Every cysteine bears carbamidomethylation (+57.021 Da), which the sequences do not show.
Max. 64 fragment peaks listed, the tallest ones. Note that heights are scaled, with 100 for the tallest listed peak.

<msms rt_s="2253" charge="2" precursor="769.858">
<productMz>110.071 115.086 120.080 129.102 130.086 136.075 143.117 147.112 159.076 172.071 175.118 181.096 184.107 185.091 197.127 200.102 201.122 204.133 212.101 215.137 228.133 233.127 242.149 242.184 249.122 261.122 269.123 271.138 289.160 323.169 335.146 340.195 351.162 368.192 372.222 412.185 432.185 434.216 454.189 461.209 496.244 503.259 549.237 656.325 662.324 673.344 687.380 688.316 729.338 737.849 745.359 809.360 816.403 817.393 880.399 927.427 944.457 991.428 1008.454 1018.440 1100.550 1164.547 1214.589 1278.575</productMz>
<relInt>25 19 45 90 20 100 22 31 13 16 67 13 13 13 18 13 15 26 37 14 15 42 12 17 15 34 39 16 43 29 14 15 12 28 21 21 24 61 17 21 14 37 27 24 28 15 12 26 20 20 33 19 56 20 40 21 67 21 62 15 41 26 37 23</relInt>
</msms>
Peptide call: YPNGVQAM(ox)IDVCR, 0.99
Modifications: oxidation on M8
Chemical formula: C64H103N19O21S2
Explained intensity: 53%
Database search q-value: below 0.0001
Protein match: Myo-inositol 2-dehydrogenase putative (PHATR_3639, B5Y3B2)
Protein positions: 231-243
Species: Phaeodactylum tricornutum
Order taken from the database: none
Peak assignments: 136.075 [imm Y]; 175.118 [y1]; 233.127 [a2]; 261.122 [b2]; 269.123 [internal-PNG]; 271.138 [internal-NGV]; 335.146 [y2]; 368.192 [internal-PNGV]; 432.185 [b4]; 434.216 [y3]; 549.237 [y4]; 656.325 [y12-CH4SO++]; 662.324 [y5]; 688.316 [y12++]; 745.359 [y6-CH4SO]; 809.360 [y6]; 816.403 [y7-CH4SO]; 880.399 [y7]; 944.457 [y8-CH4SO]; 991.428 [y8-NH3]; 1008.454 [y8]; 1100.550 [y10-CH4SO]; 1164.547 [y10]; 1214.589 [y11-CH4SO]; 1278.575 [y11]

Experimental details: Derived from Phaeodactylum tricornutum. Experimental condition: material: cells. Proteolysis was carried out with trypsin. Instrument of acquisition: Q Exactive Plus.